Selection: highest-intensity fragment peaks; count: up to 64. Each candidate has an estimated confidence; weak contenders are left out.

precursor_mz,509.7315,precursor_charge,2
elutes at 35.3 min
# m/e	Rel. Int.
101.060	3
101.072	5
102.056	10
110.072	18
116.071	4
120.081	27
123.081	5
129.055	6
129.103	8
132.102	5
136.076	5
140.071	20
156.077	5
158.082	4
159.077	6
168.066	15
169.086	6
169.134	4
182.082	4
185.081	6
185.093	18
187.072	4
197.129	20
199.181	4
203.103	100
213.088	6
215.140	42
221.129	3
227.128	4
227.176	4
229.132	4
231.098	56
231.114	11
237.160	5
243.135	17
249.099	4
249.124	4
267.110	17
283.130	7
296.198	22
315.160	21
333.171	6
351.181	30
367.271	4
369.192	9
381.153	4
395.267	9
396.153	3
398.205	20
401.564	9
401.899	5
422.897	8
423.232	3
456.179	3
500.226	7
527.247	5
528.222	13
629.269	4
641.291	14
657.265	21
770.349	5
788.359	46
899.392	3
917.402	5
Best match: TEFNEHEL
Posterior probability: 0.99
Mods: none | Precursor mass error: +8.0 ppm | Bond coverage: 6 of 7 | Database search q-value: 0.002 | Order taken from the database: H6-E7
Fragment annotation: 102.056 imm E | 110.072 imm H | 120.081 imm F | 132.102 y1 | 203.103 a2 | 213.088 b2-H2O | 231.098 b2 | 243.135 y2-H2O | 249.099 int. EH-H2O | 267.110 int. EH | 381.153 int. NEH | 396.153 int. EHE | 398.205 y3 | 527.247 y4 | 528.222 int. FNEH | 641.291 y5 | 770.349 y6-H2O | 788.359 y6 | 899.392 y7-H2O | 917.402 y7

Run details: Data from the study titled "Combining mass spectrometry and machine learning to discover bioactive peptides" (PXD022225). Source species: Mus musculus. Conditions of this sample: material: brain; strain: C57BL/KS; genotype: Lepr db/+; health: lean control; time: age 15 weeks. Protease digestion: not performed. The spectra were recorded with HCD fragmentation.